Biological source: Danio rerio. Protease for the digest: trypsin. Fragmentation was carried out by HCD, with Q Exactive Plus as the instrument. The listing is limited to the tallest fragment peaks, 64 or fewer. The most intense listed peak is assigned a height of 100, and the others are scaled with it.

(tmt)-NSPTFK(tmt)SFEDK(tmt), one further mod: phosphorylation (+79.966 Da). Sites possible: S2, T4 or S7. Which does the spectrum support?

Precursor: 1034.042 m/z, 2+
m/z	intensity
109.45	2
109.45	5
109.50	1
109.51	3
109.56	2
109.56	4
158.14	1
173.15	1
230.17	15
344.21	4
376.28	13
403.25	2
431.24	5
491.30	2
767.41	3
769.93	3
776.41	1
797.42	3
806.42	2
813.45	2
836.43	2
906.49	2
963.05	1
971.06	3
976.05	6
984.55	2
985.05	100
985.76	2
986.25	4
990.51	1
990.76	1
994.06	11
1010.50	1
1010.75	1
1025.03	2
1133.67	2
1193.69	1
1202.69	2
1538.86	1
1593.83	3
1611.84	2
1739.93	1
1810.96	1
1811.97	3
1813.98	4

Judged by b5 at 776.41 and b6 at 1133.67, the fit is to S7 and not to T4. The assignment to S7 agrees with b2 at 431.24, b5 at 776.41 and b6 at 1133.67, while the assignment to S2 does not. The modification resides on S7; written in full, (tmt)-NSPTFK(tmt)S(ph)FEDK(tmt).

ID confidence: near certain, 99%
Peak annotations: y1 at 376.28; y2 at 491.30; y4 at 767.41; b1 at 344.21; b2 at 431.24; b5 at 776.41; b6 at 1133.67; y5-H3PO4 at 836.43; y6-H3PO4 at 1193.69; y9-H3PO4 at 1538.86; y9-H3PO4++ at 769.93; y10-H3PO4++ at 813.45; b7-H3PO4 at 1202.69; b10-H3PO4 at 1593.83; b10-H3PO4++ at 797.42; a2 at 403.25; precursor-H3PO4++ at 985.05; precursor-H2O++ at 1025.03; cleaved tag at 230.17